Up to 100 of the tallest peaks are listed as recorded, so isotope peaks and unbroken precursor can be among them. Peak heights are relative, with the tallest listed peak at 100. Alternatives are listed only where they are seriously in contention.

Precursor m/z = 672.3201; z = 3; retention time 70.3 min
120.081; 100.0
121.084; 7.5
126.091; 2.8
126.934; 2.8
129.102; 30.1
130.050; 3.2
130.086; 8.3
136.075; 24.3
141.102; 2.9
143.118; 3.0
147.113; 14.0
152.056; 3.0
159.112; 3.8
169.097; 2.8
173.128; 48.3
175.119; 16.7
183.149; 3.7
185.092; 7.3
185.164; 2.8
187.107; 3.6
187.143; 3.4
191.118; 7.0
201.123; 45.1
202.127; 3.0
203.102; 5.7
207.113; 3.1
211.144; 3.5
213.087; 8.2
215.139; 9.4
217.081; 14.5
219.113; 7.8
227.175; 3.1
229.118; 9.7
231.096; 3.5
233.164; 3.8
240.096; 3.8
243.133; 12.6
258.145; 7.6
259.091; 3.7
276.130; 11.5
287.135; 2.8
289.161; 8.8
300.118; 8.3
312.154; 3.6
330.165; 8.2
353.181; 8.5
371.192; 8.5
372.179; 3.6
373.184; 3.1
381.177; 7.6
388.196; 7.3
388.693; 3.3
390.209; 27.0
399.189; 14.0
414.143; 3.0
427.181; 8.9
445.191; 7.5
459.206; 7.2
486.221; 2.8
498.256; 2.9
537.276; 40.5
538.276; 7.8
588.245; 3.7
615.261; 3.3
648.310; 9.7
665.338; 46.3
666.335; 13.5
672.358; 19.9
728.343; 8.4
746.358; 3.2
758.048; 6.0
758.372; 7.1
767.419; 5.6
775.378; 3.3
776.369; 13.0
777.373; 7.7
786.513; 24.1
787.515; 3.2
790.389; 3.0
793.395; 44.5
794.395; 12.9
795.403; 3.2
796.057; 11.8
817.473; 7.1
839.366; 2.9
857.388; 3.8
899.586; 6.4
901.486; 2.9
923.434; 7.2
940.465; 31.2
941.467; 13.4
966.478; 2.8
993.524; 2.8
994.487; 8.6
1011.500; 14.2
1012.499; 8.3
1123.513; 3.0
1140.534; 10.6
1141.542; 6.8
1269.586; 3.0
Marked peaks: 175.119 [y1]; 289.161 [y2]; 390.209 [y3]; 537.276 [y4]; 665.338 [y5]; 793.395 [y6]; 940.465 [y7]; 1011.500 [y8]; 1140.534 [y9]; 1269.586 [y10]; 231.096 [b2]; 746.358 [b7]; 648.310 [y5-NH3]; 775.378 [y6-H2O]; 776.369 [y6-NH3]; 388.196 [y6-H2O²⁺]; 923.434 [y7-NH3]; 1123.513 [y9-NH3]; 213.087 [b2-H2O]; 300.118 [b3-H2O]; 399.189 [b4-H2O]; 486.221 [b5-H2O]; 615.261 [b6-H2O]; 728.343 [b7-H2O]; 857.388 [b8-H2O]; 203.102 [a2]; 159.112 [internal-SV-CO]; 169.097 [internal-SV-H2O]; 187.107 [internal-SV]; 191.118 [internal-AF-CO]; 215.139 [internal-EL-CO]; 217.081 [internal-SE]; 219.113 [internal-AF]; 243.133 [internal-EL]; 259.091 [internal-EE]; 312.154 [internal-SEL-H2O]; 330.165 [internal-SEL]; 372.179 [internal-ELE]; 459.206 [internal-SELE]; 120.081 [immonium F]; 121.084 [immonium F isotope]; 538.276 [y4 isotope]; 666.335 [y5 isotope]; 777.373 [y6-NH3 isotope]; 794.395 [y6 isotope]; 795.403 [y6 2nd isotope]; 941.467 [y7 isotope]; 1012.499 [y8 isotope]; 1141.542 [y9 isotope]
Candidates:
1. ETSVSELEEAFQQFTNR (secure)
Formula: C86H131N23O33
Bond coverage: 11 of 16
Taxon: Stylophora pistillata
Stretches of unproven order: E1-T2, S3-L7

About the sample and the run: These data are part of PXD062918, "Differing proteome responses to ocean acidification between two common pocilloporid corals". This sample is of Stylophora pistillata origin. Conditions of this sample: material: whole body tissue; treatment: seawater pCO2 ~940 ppm; time: 62 days; medium: seawater at 28 C; method: Q Exactive HF, label-free. Digestion of the proteins employed trypsin. Fragmentation mode: HCD.